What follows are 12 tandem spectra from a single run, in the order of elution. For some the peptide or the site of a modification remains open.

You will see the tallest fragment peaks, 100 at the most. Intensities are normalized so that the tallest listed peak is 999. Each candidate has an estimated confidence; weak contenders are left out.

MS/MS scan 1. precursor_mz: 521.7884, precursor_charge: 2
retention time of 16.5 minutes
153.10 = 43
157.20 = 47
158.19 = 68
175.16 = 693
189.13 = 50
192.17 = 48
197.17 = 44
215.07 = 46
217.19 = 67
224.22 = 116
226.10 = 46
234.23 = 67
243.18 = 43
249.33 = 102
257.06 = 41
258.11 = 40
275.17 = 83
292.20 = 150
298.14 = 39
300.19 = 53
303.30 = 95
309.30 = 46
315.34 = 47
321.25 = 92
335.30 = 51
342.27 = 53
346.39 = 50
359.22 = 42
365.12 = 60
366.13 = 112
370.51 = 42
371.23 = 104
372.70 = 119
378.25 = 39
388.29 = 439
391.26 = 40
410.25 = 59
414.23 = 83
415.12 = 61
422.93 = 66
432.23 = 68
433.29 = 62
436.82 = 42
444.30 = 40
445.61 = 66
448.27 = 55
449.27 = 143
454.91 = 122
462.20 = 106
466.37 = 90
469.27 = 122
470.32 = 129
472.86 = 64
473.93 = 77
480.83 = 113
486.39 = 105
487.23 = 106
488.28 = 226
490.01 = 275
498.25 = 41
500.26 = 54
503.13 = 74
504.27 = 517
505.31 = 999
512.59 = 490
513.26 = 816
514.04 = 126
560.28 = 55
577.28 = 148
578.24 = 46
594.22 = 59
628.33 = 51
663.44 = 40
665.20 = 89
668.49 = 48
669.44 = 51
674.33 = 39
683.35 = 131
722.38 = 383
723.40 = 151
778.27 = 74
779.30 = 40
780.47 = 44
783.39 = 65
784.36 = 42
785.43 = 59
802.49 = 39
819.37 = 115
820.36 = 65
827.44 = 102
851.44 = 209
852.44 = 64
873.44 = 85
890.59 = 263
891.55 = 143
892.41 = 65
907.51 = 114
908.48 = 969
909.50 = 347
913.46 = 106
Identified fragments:
153.10  y1 +K(+6)
224.22  y2 +A
466.37  y4 +NQ
722.38  y7 +GAQ
851.44  y8 +E
908.48  y9 +G
454.91  y9^2
192.17  b2 +K(+6)G
321.25  b3 +E
378.25  b4 +G
449.27  b5 +A
577.28  b6 +Q
819.37  b8 +NQ
448.27  y4-18
175.16  b2-17
432.23  b5-17
560.28  b6-17
674.33  b7-17
802.49  b8-17
873.44  b9-17
513.26  p-18^2
578.24  b6 isotope
723.40  y7 isotope
820.36  b8 isotope
852.44  y8 isotope
909.50  y9 isotope
Leading candidate: K(+6)GEGAQNQAK(+6) (confidence 99%)
PTMs: a heavy SILAC label on K1 and a heavy SILAC label on K10
Chemical formula: C29[13C]12H71N15O16
Calculated mass: 1041.5606 Da
Species: Mus musculus

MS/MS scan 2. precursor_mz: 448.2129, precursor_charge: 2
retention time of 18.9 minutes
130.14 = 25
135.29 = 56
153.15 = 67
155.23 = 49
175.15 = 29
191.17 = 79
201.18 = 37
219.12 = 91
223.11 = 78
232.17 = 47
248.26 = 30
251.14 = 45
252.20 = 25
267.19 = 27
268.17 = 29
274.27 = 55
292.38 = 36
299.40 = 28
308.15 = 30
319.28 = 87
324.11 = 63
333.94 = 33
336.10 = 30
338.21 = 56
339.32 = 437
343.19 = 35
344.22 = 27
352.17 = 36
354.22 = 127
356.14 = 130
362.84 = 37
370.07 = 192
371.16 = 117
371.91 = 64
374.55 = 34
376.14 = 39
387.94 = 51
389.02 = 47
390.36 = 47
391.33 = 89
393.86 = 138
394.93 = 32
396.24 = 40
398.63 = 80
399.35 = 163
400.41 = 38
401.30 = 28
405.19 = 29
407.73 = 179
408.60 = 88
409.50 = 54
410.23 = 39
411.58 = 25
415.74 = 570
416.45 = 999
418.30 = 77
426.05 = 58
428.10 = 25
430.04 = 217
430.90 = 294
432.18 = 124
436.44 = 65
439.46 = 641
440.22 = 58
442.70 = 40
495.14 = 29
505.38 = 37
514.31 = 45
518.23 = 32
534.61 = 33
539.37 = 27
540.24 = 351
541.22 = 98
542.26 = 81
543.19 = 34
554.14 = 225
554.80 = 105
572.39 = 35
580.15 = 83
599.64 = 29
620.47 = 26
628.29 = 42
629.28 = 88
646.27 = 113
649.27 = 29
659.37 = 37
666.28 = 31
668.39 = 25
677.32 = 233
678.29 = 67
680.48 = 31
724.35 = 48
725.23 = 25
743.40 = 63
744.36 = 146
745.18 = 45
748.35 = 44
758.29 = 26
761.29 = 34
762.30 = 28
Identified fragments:
153.15  y1 +K(+6)
267.19  y2 +N
354.22  y3 +S
540.24  y4 +W
677.32  y5 +H
339.32  y5^2
748.35  y6 +A
219.12  b2 +M(ox)A
356.14  b3 +H
542.26  b4 +W
629.28  b5 +S
659.37  y5-18
338.21  b3-18
191.17  a2
439.46  p-18^2
541.22  y4 isotope
543.19  b4 isotope
678.29  y5 isotope
Leading candidate: M(ox)AHWSNK(+6) (confidence 99%)
PTMs: oxidation on M1 and a heavy SILAC label on K7
Chemical formula: C32[13C]6H56N12O11S
Calculated mass: 894.4114 Da
Species: Mus musculus

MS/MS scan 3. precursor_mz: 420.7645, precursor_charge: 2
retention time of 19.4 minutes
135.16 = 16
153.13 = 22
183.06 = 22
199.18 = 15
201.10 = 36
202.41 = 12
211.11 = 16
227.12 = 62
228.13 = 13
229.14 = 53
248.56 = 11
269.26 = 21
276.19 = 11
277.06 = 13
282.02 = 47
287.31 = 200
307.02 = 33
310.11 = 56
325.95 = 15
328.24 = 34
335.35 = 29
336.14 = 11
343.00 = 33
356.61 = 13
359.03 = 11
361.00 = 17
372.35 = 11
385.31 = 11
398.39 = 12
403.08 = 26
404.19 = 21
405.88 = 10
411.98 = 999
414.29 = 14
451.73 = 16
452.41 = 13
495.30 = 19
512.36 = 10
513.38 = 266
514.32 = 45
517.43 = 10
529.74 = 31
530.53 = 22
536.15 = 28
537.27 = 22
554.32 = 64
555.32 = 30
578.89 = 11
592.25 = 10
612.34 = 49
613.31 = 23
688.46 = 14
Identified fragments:
153.13  y1 +K(+6)
287.31  y2 +K(+6)
513.38  y4 +PE
229.14  b2 +EV
328.24  b3 +V
554.32  b5 +PE
269.26  y2-18
310.11  b3-18
201.10  a2
411.98  p-18^2
514.32  y4 isotope
555.32  b5 isotope
Leading candidate: EVVPEK(+6)K(+6) (confidence 99%)
PTMs: a heavy SILAC label on K6 and a heavy SILAC label on K7
Chemical formula: C25[13C]12H65N9O12
Calculated mass: 839.5155 Da
Species: Mus musculus

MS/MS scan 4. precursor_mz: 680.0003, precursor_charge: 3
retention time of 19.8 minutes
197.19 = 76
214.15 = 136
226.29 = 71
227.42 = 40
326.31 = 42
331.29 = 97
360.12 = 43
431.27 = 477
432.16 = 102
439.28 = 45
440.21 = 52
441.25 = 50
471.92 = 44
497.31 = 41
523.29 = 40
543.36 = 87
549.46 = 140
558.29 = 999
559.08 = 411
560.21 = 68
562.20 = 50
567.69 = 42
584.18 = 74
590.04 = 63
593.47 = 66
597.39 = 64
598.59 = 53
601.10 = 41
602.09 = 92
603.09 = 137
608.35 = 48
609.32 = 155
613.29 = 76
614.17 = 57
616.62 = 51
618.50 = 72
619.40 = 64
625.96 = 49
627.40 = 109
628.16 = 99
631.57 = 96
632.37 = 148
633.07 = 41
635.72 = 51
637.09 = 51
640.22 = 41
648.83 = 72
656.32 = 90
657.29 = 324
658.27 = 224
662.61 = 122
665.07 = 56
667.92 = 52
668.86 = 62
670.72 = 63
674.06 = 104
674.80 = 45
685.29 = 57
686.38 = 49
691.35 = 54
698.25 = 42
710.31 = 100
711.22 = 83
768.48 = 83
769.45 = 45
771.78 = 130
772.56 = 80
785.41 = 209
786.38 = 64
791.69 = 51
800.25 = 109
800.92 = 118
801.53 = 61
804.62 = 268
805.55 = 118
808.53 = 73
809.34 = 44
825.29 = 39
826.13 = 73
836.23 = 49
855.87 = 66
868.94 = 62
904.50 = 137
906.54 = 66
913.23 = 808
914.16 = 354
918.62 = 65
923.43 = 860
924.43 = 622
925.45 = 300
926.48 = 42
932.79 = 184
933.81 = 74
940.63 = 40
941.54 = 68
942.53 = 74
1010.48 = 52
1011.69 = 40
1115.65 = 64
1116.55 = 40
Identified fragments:
360.12  y3 +GQR
431.27  y4 +A
657.29  y6 +PQ(deam)
785.41  y7 +Q
941.54  y8 +R
1115.65  y10 +SS
558.29  y10^2
771.78  y14^2
800.25  y15^2 +G
913.23  y17^2 +PQ
609.32  y17^3
214.15  b2 +GR
439.28  b4 +PQ
593.47  b6 +GP
808.53  b8 +SQ
923.43  b9 +D
1010.48  b10 +S
627.40  b12^2 +SR
691.35  b13^2 +Q
804.62  b15^2 +PQ(deam)
932.79  b18^2 +AGQ
543.36  y5-17
549.46  b11^2 or y10-18^2
674.06  p-18^3
432.16  y4 isotope
786.38  y7 isotope
809.34  b8 isotope
924.43  b9 isotope
1116.55  y10 isotope
Leading candidate: GRPQGPSQDSSRQPQ(deam)AGQR (confidence 95%)
PTMs: deamidation on Q15
Chemical formula: C80H132N32O31
Calculated mass: 2036.9736 Da
Species: Mus musculus

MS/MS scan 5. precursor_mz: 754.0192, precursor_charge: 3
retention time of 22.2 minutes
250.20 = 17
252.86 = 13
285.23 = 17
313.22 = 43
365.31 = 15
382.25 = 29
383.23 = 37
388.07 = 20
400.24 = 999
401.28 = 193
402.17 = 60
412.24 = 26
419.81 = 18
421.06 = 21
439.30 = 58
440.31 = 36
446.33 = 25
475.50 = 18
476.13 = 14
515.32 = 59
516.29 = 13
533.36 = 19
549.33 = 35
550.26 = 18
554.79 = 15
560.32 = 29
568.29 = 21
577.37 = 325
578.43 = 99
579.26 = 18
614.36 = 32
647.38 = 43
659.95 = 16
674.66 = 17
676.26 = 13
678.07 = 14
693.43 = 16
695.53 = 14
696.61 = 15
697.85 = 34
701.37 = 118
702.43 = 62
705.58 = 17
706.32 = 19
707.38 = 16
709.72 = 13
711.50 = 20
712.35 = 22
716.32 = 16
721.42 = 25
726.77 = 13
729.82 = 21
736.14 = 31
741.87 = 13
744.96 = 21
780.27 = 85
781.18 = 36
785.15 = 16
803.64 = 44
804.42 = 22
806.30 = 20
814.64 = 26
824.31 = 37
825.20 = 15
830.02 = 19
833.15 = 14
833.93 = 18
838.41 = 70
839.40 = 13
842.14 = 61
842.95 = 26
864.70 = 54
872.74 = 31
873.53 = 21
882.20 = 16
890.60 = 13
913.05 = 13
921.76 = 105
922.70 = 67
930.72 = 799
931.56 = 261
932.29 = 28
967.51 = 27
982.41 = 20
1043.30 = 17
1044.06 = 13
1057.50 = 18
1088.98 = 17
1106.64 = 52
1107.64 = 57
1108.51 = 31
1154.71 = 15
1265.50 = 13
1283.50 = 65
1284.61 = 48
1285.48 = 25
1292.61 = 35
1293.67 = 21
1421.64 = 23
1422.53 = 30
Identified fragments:
400.24  y3 +PQR
515.32  y4 +D
614.36  y5 +V
701.37  y6 +S
838.41  y7 +H
967.51  y8 +E
842.14  y15^2
1106.64  b10
1292.61  b12 +GE
1421.64  b13 +E
780.27  b14^2 +H
930.72  b17^2 +SVD
382.25  y3-18
383.23  y3-17
560.32  b5-17
313.22  a3
577.37  b5 or y10^2
921.76  b17-18^2 or b17-17^2
401.28  y3 isotope
516.29  y4 isotope
839.40  y7 isotope
1293.67  b12 isotope
Leading candidate: RSPVHPESSEGEEHSVDPQR isolated at M+1 (confidence 99%)
PTMs: none
Chemical formula: C92H143N31O36
Calculated mass: 2258.0312 Da
Species: Mus musculus

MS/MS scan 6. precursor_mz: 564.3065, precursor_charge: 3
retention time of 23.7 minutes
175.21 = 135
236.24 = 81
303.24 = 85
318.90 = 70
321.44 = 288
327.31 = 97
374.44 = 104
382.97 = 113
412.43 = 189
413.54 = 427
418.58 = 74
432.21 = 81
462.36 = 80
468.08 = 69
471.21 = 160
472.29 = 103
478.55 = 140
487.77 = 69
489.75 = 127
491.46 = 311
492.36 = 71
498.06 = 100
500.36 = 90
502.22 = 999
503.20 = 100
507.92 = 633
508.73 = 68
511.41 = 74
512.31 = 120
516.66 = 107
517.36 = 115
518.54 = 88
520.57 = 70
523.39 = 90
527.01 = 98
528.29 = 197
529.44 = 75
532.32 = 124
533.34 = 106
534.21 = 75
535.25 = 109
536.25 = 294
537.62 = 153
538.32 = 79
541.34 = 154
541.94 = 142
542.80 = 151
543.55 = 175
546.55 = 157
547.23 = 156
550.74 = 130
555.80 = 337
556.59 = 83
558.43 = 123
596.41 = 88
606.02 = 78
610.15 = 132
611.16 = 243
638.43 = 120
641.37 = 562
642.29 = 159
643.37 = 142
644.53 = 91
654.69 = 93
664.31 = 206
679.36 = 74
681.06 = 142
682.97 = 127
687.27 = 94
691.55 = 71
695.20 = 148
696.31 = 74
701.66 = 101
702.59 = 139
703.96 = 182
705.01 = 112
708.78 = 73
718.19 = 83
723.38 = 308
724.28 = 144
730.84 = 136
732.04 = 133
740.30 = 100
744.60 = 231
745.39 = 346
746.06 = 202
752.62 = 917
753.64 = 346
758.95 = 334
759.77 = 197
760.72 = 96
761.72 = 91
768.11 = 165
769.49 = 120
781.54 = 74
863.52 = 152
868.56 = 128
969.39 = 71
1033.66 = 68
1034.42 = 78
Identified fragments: no assignments
Leading candidate: no reliable match

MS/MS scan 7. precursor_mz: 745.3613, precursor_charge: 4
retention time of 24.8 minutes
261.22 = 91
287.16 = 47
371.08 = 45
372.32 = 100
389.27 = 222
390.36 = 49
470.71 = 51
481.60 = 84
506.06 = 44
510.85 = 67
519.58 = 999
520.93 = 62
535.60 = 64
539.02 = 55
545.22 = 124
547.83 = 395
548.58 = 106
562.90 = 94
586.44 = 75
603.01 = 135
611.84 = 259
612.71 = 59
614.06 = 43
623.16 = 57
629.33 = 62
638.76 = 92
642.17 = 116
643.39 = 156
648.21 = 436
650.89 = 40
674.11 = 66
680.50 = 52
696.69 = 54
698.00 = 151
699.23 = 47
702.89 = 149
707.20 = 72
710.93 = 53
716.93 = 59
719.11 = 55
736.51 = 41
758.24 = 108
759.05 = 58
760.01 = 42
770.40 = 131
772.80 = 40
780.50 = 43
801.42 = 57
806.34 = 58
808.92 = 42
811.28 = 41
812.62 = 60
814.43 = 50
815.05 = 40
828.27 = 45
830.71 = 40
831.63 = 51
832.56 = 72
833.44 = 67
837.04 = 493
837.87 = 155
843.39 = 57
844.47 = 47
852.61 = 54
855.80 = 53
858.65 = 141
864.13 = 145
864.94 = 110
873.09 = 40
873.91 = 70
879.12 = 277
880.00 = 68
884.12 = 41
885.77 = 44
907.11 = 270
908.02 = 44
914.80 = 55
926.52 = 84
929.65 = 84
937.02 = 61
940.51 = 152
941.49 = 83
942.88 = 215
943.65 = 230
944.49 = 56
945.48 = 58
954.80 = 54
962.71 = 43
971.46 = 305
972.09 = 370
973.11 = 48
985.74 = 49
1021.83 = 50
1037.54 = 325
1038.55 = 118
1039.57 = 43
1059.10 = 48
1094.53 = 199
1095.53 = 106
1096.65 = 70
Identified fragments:
261.22  y3 +GGK
389.27  y4 +Q
545.22  y6 +GV
770.40  y8 +PQ
940.51  y10 +P(ox)G
1037.54  y11 +P
519.58  y11^2
1094.53  y12 +G
547.83  y12^2
611.84  y13^2 +Q
481.60  b11^2
758.24  b17^2
843.39  b19^2 +NG
562.90  b19^3
879.12  b20^2 +A
942.88  b21^2 +Q
971.46  b22^2 +G
648.21  b22^3
864.13  b29^3
907.11  b30^3 +Q
390.36  y4 isotope
941.49  y10 isotope
1038.55  y11 isotope
1095.53  y12 isotope
Leading candidate: GHP(ox)GLAGARGAP(ox)GPDGNNGAQGPP(ox)GPQGVQGGK (confidence 35%); something else (confidence 65%)

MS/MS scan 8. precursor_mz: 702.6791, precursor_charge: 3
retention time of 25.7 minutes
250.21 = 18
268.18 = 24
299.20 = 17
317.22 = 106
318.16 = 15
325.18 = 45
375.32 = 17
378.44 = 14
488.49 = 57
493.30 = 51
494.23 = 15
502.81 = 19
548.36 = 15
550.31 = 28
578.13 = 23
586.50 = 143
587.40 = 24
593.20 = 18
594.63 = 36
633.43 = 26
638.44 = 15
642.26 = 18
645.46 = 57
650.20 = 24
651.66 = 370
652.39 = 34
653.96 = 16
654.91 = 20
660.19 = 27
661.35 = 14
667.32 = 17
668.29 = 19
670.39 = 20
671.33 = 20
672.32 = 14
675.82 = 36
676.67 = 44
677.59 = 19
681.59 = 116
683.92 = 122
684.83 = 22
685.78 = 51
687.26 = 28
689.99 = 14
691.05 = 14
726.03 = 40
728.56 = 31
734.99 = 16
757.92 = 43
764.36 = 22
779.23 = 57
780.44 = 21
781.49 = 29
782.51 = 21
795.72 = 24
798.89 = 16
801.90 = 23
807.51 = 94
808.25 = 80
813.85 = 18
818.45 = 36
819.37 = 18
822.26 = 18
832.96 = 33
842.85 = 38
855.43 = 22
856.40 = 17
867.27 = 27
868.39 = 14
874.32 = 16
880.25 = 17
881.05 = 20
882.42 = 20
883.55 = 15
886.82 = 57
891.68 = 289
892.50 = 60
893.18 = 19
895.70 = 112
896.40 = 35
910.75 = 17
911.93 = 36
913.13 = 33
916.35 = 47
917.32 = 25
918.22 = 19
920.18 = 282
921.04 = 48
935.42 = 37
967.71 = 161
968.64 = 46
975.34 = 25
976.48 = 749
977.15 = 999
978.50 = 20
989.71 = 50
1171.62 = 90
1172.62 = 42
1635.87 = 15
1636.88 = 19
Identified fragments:
317.22  y3 +P(ox)GK
687.26  y7
1171.62  y12
586.50  y12^2
728.56  y15^2 +NGI
779.23  y16^2 +T
807.51  y17^2 +G
891.68  y19^2 +PA
920.18  y20^2 +G
976.48  y21^2 +P(ox)
651.66  y21^3
683.92  y22^3 +P
268.18  b3 +GPP(ox)
325.18  b4 +G
493.30  b6 +PA
550.31  b7 +G
935.42  b11
681.59  b15^2
895.70  b20^2
967.71  y21-18^2
633.43  b8-18
494.23  b6 isotope
1172.62  y12 isotope
Leading candidate: GPP(ox)GPAGTNGIP(ox)GTRGPSGEP(ox)GK (confidence 75%); something else (confidence 25%)

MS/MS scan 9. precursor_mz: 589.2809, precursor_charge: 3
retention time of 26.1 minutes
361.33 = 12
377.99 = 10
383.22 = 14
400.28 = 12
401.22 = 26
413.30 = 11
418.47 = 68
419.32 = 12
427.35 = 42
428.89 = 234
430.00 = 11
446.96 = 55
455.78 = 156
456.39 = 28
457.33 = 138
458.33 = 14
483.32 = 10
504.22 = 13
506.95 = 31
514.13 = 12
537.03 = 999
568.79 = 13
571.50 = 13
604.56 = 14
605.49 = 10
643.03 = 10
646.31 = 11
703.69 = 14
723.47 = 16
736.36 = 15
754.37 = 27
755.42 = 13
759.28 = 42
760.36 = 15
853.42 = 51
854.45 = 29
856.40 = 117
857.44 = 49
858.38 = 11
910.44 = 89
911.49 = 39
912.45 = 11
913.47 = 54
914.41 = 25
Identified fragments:
759.28  y7
856.40  y8 +P
428.89  y8^2
913.47  y9 +G
457.33  y9^2
506.95  y10^2 +V
754.37  b8
853.42  b9 +V
427.35  b9^2
910.44  b10 +G
455.78  b10^2
755.42  b8 isotope
760.36  y7 isotope
854.45  b9 isotope
857.44  y8 isotope
911.49  b10 isotope
914.41  y9 isotope
Leading candidate: GPRGDP(ox)GTVGPP(ox)GPMGER (confidence 35%); something else (confidence 65%)

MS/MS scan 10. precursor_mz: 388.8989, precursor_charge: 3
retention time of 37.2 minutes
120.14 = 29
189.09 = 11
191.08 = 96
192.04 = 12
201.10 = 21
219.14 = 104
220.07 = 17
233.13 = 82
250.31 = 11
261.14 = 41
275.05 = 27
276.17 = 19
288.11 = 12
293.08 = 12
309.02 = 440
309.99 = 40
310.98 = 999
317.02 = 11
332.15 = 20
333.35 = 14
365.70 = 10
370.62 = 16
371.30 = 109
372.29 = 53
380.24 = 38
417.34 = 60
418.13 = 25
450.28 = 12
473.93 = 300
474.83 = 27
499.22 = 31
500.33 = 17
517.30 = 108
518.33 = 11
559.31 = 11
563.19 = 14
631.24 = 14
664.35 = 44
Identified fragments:
417.34  y8^2
473.93  y9^2 +I
219.14  b2 +AF
332.15  b3 +I
201.10  b2-18
371.30  b4-18
191.08  a2
120.14  imm(F)
Leading candidate: AFIGFEGVK(+6)GK(+6) (confidence 50%); something else (confidence 50%)

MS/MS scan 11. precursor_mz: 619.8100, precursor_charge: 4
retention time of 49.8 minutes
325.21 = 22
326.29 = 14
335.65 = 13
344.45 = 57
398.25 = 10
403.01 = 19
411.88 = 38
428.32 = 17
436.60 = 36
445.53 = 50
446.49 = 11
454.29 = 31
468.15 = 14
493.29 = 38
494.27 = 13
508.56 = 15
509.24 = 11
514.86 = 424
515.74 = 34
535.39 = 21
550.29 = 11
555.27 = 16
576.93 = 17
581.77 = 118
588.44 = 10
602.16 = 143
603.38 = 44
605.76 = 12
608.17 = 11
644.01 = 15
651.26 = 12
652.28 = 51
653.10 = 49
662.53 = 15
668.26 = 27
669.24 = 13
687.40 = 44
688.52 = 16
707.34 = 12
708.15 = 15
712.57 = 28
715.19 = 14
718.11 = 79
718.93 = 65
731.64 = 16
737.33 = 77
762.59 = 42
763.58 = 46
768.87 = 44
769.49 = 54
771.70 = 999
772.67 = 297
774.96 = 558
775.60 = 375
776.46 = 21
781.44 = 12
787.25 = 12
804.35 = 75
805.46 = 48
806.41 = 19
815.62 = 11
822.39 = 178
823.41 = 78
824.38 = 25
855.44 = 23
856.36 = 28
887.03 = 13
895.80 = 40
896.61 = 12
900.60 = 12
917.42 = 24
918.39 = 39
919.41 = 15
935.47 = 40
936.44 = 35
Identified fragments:
687.40  y7
771.70  y16^2
514.86  y16^3
774.96  y25^3
325.21  b4
493.29  b6 +PA
822.39  b10
935.47  b11 +I
855.44  y9-18
804.35  b10-18
917.42  b11-18
918.39  b11-17
494.27  b6 isotope
688.52  y7 isotope
805.46  b10-18 isotope
823.41  b10 isotope
919.41  b11-17 isotope
Leading candidate: GPP(ox)GPAGTNGIP(ox)GTRGPSGEP(ox)GKNGAK (confidence 35%); something else (confidence 65%)

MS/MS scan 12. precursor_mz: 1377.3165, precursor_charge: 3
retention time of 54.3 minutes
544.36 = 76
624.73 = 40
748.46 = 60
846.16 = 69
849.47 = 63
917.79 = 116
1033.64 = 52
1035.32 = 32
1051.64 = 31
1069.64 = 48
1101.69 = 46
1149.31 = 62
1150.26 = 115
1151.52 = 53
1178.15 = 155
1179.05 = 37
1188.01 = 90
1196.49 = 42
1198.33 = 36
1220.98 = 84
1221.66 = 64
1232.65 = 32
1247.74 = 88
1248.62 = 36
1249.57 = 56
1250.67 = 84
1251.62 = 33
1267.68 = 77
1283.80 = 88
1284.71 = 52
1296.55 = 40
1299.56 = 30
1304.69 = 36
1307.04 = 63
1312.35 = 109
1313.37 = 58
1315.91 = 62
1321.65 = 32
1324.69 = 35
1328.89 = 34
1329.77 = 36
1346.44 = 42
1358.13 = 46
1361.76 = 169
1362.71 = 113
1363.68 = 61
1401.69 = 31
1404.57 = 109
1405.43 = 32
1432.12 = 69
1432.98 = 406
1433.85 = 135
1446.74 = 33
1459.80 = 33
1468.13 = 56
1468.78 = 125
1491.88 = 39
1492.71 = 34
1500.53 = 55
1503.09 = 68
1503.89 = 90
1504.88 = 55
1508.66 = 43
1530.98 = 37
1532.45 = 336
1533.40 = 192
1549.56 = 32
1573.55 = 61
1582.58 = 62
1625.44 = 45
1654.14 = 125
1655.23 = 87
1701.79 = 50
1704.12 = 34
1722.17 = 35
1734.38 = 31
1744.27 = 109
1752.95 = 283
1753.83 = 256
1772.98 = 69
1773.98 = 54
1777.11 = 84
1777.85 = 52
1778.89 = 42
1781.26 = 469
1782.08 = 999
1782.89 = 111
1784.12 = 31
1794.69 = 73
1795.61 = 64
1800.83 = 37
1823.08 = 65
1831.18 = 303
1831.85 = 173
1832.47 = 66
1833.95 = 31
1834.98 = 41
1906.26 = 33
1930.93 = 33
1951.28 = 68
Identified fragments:
1321.65  y11
1831.18  y31^2
917.79  b10
1468.78  b14
1150.26  b21^2
1283.80  b24^2 +VPA
849.47  y7-18
1304.69  y11-17
1781.26  b32-18^2
Leading candidate: IGAGGIDGYLVEYC(cam)LEGSEEWVPAN(deam)KEPVERC(cam)GFTVK (confidence 20%); SKAFSTC(cam)SSHIVVVSLFFGSGAFMYLQPSSPESM(ox)DQGK (confidence 15%); something else (confidence 65%)

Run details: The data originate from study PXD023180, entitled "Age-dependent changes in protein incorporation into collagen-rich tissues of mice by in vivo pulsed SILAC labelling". This one is from Mus musculus. Sample conditions: treatment: pulsed SILAC heavy lysine diet. Digestion of the proteins employed trypsin. The data were collected using CID fragmentation. Fragment masses are of low resolution, good to about 0.5 m/z.